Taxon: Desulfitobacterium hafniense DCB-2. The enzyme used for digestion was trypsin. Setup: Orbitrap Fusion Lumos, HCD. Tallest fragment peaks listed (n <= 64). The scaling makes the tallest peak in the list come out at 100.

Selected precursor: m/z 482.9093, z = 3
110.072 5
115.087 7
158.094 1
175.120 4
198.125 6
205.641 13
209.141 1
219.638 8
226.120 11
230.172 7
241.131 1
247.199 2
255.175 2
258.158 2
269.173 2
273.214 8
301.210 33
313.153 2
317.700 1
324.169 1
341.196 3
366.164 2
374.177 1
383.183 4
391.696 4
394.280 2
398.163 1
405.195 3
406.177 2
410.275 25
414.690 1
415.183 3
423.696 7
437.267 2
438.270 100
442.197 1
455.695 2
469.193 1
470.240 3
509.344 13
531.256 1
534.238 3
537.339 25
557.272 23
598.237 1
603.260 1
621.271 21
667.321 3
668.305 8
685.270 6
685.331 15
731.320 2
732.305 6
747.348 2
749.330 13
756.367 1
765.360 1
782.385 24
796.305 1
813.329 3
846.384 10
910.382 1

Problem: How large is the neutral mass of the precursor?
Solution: Multiplying (m/z − 1.00728) by 3 gives a neutral mass of 1445.706 Da.

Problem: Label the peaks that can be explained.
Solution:
H immonium 110.072
y1-NH3 158.094
y1 175.120
internal PQ-CO 198.125
b2++ 219.638
internal PQ 226.120
tag ion 230.172
y2-CH4SO 258.158
b3++ 269.173
a1 273.214
b1 301.210
internal PQS 313.153
b4++ 317.700
y6-H2O++ 398.163
y3-CH4SO 405.195
a2 410.275
y7-CH4SO++ 423.696
b2 438.270
internal PQSE 442.197
y7++ 455.695
y3 469.193
a3 509.344
y4-CH4SO 534.238
b3 537.339
y4 598.237
y5-CH4SO 621.271
y5 685.270
y6-CH4SO 749.330
y6-NH3 796.305
y6 813.329
y7-CH4SO 846.384
y7 910.382

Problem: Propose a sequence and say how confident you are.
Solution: (tmt)-AHVPQSEM(ox)M(ox)R 0.99

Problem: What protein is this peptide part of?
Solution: Elongation factor G (Dhaf_2972, B8FYS2), residues 621 to 630.

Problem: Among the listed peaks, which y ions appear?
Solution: y1, y3, y4, y5, y6 and y7.